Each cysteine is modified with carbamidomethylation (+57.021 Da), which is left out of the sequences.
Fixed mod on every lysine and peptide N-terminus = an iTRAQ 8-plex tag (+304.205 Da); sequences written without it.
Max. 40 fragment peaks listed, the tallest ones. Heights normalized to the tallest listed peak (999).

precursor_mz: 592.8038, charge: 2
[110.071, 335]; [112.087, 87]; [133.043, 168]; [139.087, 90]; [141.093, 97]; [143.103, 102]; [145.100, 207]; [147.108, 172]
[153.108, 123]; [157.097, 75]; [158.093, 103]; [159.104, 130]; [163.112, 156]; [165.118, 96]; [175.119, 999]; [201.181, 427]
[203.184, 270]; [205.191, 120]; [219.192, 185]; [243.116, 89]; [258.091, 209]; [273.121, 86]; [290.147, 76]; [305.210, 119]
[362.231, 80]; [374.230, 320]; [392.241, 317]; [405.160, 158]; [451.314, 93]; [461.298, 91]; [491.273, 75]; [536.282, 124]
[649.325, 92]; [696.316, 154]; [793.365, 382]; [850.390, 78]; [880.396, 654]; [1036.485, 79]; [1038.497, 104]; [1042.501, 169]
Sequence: SPCFVDR (98%)
PTMs: only the fixed ones
Molecular formula: C44[13C]7H81N14[15N]O15S
Monoisotopic mass: 1183.5962 Da
Matched intensity: 39%
Stretches of unproven order: F4-V5
Ion assignments: 175.119 = y1, 793.365 = y6, 392.241 = b1, 133.043 = imm(C(cam)), 405.160 = PCF internal, 696.316 = y5, 536.282 = y4, 305.210 = whole tag, 158.093 = y1-NH3, 649.325 = b3, 461.298 = a2, 112.087 = imm(R-NH3), 273.121 = y2-NH3, 290.147 = y2

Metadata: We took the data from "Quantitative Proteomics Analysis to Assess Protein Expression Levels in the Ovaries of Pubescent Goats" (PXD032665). The sample originates from Capra hircus. Recorded for this sample: strain: Anhui white goat; material: ovary; itraq mix: prepubertal and pubertal ovaries. The peptides result from digestion with trypsin. What were the spectra measured on? Q Exactive HF.